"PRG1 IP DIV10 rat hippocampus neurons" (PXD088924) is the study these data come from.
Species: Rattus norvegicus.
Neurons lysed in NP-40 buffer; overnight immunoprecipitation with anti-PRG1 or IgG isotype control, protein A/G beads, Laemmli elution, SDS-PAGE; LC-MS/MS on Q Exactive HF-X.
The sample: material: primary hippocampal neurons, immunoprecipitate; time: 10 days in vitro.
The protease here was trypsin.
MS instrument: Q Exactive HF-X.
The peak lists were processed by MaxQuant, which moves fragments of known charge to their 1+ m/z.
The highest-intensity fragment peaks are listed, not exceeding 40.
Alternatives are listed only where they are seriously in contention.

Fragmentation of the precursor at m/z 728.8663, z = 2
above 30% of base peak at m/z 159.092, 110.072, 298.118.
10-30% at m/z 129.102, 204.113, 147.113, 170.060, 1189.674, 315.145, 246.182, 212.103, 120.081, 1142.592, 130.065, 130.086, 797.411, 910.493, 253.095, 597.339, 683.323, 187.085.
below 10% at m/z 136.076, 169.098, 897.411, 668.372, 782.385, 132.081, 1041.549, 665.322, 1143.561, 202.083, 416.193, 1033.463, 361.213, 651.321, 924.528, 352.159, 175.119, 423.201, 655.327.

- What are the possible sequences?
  {"WQTMIEAHVDVK": "confident, 99%"}

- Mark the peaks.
  * 110.07 = imm. H
* 129.10 = y1-H2O
* 130.09 = y1-NH3
* 147.11 = y1
* 159.09 = imm. W
* 246.18 = y2
* 298.12 = b2-NH3
* 315.15 = b2
* 361.21 = y3
* 416.19 = b3
* 423.20 = int AHVD
* 597.34 = y5
* 668.37 = y6
* 797.41 = y7
* 910.49 = y8
* 1041.55 = y9
* 1142.59 = y10

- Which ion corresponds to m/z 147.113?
  The ion y1 accounts for m/z 147.113: the last residue (K), charge 1+.

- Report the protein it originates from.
  Small ribosomal subunit protein eS1 (Rps3a, P49242), residues 117 to 128; number of other genes with the same peptide: 3.